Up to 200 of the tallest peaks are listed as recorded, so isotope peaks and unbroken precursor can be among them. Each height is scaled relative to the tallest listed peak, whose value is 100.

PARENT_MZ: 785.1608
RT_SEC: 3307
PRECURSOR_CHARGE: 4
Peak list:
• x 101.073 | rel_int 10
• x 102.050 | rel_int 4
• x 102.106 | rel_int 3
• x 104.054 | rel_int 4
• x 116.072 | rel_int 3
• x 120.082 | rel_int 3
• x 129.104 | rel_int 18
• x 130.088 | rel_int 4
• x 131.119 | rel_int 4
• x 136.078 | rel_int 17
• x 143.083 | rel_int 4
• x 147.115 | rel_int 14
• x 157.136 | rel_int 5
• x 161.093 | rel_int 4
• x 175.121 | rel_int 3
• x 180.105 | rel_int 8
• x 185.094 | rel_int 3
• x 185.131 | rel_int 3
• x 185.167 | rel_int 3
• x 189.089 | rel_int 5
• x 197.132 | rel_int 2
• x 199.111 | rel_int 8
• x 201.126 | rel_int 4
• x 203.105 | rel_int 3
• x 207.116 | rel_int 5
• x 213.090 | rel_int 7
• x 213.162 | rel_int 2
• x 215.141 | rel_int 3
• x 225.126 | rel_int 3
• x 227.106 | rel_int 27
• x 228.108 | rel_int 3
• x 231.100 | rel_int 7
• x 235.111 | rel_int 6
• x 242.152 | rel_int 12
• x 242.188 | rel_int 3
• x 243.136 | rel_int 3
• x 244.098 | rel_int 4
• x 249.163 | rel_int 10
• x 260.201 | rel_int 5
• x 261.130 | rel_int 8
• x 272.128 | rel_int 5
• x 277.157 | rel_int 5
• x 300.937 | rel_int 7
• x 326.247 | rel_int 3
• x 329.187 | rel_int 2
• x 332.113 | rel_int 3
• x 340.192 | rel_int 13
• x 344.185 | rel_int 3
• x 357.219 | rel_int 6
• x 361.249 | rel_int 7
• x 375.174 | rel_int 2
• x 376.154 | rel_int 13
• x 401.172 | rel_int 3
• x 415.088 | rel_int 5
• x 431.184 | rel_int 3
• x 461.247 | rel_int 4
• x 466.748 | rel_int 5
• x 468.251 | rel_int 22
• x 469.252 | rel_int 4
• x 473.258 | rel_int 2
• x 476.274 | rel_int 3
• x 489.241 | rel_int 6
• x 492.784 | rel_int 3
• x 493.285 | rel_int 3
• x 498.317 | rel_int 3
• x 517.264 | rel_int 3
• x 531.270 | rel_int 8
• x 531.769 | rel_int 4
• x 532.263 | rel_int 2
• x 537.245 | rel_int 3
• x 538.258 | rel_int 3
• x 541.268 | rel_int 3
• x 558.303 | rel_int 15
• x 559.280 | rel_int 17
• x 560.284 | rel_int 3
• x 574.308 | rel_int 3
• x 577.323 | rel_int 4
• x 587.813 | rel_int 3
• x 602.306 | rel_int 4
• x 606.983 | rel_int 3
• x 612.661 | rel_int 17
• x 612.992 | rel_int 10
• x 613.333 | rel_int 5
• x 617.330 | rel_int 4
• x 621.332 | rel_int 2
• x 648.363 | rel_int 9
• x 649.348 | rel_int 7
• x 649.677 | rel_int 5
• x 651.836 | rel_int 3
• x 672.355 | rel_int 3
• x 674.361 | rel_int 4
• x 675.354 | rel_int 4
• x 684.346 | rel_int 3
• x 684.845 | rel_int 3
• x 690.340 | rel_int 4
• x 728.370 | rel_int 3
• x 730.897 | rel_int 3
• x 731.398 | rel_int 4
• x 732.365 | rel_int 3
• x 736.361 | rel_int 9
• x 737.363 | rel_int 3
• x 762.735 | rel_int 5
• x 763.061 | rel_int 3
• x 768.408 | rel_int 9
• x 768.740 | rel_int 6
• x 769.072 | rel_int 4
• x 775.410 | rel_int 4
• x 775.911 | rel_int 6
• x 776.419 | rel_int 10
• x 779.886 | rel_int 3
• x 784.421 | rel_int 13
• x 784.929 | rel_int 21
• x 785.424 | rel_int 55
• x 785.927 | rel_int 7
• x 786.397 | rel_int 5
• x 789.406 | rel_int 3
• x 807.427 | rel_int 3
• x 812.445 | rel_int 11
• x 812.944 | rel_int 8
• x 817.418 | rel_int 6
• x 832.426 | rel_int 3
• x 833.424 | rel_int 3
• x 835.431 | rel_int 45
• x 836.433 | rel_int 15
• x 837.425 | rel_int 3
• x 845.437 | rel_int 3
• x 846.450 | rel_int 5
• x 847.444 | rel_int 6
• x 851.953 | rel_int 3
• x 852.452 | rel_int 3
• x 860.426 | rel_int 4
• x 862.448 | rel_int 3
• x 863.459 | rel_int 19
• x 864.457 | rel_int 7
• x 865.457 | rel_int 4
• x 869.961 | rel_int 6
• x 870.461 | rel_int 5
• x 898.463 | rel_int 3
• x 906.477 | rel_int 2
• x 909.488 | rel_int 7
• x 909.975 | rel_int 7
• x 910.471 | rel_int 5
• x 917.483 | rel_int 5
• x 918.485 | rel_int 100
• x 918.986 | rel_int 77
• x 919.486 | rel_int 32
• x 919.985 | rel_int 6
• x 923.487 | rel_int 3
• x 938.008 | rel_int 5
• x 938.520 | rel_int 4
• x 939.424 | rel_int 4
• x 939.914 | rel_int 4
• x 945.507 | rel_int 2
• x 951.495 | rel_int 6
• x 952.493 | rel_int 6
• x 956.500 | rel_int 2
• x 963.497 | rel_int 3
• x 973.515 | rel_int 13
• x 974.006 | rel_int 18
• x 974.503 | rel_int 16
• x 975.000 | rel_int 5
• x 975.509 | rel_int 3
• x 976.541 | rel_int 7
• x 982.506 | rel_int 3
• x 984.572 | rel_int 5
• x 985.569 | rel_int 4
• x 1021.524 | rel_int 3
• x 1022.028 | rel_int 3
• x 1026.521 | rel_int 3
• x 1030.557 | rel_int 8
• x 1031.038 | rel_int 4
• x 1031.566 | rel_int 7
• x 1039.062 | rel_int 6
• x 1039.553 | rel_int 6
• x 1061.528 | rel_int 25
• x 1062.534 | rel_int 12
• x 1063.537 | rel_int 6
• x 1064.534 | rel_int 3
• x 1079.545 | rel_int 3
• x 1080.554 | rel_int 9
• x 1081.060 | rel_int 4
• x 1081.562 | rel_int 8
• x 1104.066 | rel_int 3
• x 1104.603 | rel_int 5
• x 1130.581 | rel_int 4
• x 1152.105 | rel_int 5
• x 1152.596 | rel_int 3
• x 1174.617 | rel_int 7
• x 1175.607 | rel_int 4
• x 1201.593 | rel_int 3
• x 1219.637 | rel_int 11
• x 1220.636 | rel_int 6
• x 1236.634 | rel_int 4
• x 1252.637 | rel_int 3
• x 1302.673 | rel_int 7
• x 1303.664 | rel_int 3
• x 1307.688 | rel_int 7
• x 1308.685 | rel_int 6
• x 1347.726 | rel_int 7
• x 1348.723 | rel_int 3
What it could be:
1) YLKDTDVPELQPDYLKDQLSQATDTIK (secure, 99%)
Mods: none
Formula: C139H221N33O49
Theoretical neutral mass: 3136.5816 Da
Error: +10.3 ppm
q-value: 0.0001
From protein: CAP-Gly protein (RAK27_13375, A0AAW9K871)
Residues: 176-202
Taxon: Carnobacterium maltaromaticum
Neutral mass: 3136.614 Da
Residues whose order the peaks leave open: Y1-L2, K3-T5, Y14-L15
Fragment annotation:
immonium Q 101.07
y1-H2O 129.10
y1-NH3 130.09
immonium Y 136.08
y1 147.12
PD-CO internal 185.09
VP internal 197.13
PE-CO internal 199.11
LS internal 201.13
PD internal 213.09
TI internal 215.14
EL-H2O internal 225.13
PE internal 227.11
PE internal 13C 228.11
LQ internal 242.15
y2-H2O 242.19
EL internal 243.14
DQ internal 244.10
a2 249.16
y2 260.20
b2 277.16
QLS internal 329.19
DTD internal 332.11
PEL internal 340.19
LKD internal 357.22
y3 361.25
PDY internal 376.15
DTDV internal 431.18
b8^2 466.75
PELQ internal 468.25
PELQ internal 13C 469.25
y4 476.27
PDYL internal 489.24
b9^2 531.27
b9^2 13C 531.77
y5 577.32
b10^2 587.81
y16^3 612.66
y16^3 13C 612.99
b5 621.33
y6 648.36
b11^2 651.84
y12^2 674.36
PDYLKD internal 732.37
b6 736.36
b6 13C 737.36
y20^3 768.41
y20^3 13C 768.74
y20^3 13C2 769.07
y7 776.42
y14^2 812.45
y14^2 13C 812.94
b7-H2O 817.42
b7 835.43
b7 13C 836.43
y8-H2O 845.44
y8 863.46
y8 13C 864.46
y8 13C2 865.46
y15^2 869.96
y15^2 13C 870.46
y16-H2O^2 909.49
y16-NH3^2 909.98
y16-NH3^2 13C 910.47
y16^2 918.49
y16^2 13C 918.99
y16^2 13C2 919.49
y16^2 13C3 919.99
b16-NH3^2 951.50
y17-H2O^2 973.52
y17-NH3^2 974.01
y17-NH3^2 13C 974.50
y17-NH3^2 13C2 975.00
y17-NH3^2 13C3 975.51
y9 976.54
y17^2 982.51
y18-NH3^2 1030.56
y18^2 1039.06
b9 1061.53
b9 13C 1062.53
b9 13C2 1063.54
b9 13C3 1064.53
y10 1104.60
y20^2 1152.11
b10 1174.62
y11 1219.64
y11 13C 1220.64
b21-H2O^2 1236.63
b11 1302.67
y12 1347.73
y12 13C 1348.72

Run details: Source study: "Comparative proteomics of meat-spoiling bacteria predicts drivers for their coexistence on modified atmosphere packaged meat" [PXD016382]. Enzyme used for proteolysis: trypsin. For these measurements the instrument was Q Exactive HF-X and fragmentation was done by HCD.